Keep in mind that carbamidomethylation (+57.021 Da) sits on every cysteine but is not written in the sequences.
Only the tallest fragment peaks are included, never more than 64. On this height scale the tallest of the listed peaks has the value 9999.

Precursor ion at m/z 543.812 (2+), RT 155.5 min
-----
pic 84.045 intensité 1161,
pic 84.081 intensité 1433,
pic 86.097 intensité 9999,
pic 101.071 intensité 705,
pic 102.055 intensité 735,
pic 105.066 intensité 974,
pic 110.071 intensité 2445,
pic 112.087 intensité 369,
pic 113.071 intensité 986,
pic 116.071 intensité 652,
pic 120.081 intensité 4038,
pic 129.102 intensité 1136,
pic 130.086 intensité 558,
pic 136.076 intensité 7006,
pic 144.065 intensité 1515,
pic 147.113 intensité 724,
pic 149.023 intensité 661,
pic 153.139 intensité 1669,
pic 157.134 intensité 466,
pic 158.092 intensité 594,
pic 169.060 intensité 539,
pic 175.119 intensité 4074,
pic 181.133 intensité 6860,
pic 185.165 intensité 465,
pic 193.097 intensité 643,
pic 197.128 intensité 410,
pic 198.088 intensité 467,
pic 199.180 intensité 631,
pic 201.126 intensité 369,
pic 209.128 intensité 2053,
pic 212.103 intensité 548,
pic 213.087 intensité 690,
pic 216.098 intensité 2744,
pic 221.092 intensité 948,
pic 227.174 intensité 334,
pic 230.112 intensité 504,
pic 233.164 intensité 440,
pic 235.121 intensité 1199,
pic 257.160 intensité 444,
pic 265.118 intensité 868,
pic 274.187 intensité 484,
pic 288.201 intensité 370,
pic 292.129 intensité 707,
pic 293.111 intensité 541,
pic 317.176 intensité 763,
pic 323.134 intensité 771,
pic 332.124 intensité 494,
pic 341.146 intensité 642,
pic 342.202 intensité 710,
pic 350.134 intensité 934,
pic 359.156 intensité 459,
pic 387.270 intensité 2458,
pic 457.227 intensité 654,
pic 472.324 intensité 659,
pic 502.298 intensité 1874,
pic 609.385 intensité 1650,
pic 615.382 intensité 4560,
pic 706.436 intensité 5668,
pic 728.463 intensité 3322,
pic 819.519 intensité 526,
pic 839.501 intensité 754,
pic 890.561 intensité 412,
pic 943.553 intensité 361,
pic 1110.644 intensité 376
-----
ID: [Acetyl]-TSQILDLVR [firm]
Modifications: acetylation on the N-terminus
Molecular formula: C47H83N13O16
Calculated mass: 1085.6081 Da
Explained intensity: 38%
Bond coverage: 7 of 8
Protein's organism: Schistosoma mansoni
Observed mass: 1085.609 Da
Order not fixed by the main ion series: S2-Q3
Fragment assignments: 175.119 y1, 274.187 y2, 387.270 y3, 502.298 y4, 615.382 y5, 728.463 y6, 943.553 y8, 144.065 b1, 359.156 b3, 158.092 y1-NH3, 257.160 y2-NH3, 839.501 y7-NH3, 213.087 b2-H2O, 341.146 b3-H2O, 116.071 a1, 342.202 internal ILD, 84.045 immonium Q-NH3, 86.097 immonium L/I, 101.071 immonium Q, 112.087 immonium R-NH3

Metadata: The origin of the sample is Schistosoma mansoni. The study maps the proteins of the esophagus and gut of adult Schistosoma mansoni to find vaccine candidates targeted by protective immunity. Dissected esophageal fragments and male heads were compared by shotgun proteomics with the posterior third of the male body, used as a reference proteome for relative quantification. Experimental condition: material: male posterior third (back end); time: adult, 45 days after mouse infection; sex: male. Digestion: trypsin.